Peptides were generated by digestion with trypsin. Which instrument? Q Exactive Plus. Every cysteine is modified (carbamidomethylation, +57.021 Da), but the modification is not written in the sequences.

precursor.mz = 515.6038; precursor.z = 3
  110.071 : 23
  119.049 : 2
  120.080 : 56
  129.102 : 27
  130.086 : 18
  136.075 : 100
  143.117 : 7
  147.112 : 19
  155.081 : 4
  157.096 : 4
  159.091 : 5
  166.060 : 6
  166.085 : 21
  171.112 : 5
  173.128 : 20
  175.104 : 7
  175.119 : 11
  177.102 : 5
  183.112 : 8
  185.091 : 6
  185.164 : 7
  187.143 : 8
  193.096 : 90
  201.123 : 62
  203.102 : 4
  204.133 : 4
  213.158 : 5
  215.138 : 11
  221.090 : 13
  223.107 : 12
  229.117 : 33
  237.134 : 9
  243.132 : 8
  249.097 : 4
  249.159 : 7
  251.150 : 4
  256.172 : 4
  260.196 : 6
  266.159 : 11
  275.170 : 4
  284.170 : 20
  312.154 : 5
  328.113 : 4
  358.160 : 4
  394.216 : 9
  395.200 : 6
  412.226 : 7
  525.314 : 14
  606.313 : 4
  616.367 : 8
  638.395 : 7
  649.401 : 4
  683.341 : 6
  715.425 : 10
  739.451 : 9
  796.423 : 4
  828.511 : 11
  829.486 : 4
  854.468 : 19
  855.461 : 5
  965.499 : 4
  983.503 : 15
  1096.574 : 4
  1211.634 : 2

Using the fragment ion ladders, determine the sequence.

Neutral mass 1543.790 Da (precursor m/z 515.6038, 3+).

y-ion ladder, read starting at the C-terminus, from H2O plus a proton (19.018):
y1 147.112: +128.094 = K
y2 284.170: +137.058 = H
y3 412.226: +128.056 = Q
y4 525.314: +113.088 = L/I
y5 638.395: +113.081 = L/I
y6 739.451: +101.056 = T
y7 854.468: +115.017 = D
y8 983.503: +129.035 = E
y9 1096.574: +113.071 = L/I
Taking the last y ion from MH+ leaves 448.22 = a gap (residues unknown)

So far the sequence reads <448.22>LEDTLLQHK, with masses in place of the unread parts. L is written for L/I.

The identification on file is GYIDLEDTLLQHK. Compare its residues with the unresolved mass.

GYID accounts for the 448.22 gap (calc. 448.196).
The whole peptide comes to 1543.788 Da, against 1543.790 measured.

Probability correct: 99%
Peak labels: {"imm H": 110.071, "y1-H2O": 129.102, "y1-NH3": 130.086, "imm Y": 136.075, "y1": 147.112, "int(TL-CO)": 187.143, "a2": 193.096, "int(ID-CO)": 201.123, "int(TL)": 215.138, "b2": 221.090, "int(ID)": 229.117, "int(LE)": 243.132, "y2-H2O": 266.159, "y2": 284.170, "int(DLE)": 358.160, "y3-H2O": 394.216, "y3-NH3": 395.200, "y3": 412.226, "y4": 525.314, "y10++": 606.313, "y5": 638.395, "y6": 739.451, "y7": 854.468, "y8-H2O": 965.499, "y8": 983.503, "y9": 1096.574, "y10": 1211.634}